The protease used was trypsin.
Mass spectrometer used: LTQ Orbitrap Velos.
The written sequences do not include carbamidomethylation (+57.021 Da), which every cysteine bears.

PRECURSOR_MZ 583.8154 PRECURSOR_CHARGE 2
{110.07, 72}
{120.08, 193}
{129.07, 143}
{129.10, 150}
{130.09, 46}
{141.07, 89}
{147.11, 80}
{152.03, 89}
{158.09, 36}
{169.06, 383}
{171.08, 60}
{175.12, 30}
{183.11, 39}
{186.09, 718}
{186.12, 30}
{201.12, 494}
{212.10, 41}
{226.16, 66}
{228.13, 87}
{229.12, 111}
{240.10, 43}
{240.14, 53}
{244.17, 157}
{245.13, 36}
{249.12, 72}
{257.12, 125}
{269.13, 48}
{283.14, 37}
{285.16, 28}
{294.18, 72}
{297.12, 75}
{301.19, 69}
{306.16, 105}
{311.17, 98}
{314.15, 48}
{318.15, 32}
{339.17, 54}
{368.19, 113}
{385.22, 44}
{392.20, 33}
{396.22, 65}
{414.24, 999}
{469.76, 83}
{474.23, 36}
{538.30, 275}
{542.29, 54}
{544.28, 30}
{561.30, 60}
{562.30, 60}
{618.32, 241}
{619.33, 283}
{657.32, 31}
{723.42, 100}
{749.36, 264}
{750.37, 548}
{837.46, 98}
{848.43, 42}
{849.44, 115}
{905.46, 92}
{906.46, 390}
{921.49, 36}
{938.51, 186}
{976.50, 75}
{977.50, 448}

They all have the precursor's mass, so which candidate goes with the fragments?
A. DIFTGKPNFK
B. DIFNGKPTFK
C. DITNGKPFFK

(C)

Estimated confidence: firm
Peak annotations: Imm-F at 120.08, y1-H2O at 129.10, y1-NH3 at 130.09, y1 at 147.11, a2 at 201.12, b2 at 229.12, y2 at 294.18, b6-H2O(2+) at 306.16, int. PFF at 392.20, y8(2+) at 469.76, y4 at 538.30, y6 at 723.42, y7 at 837.46, y8-NH3 at 921.49, y8 at 938.51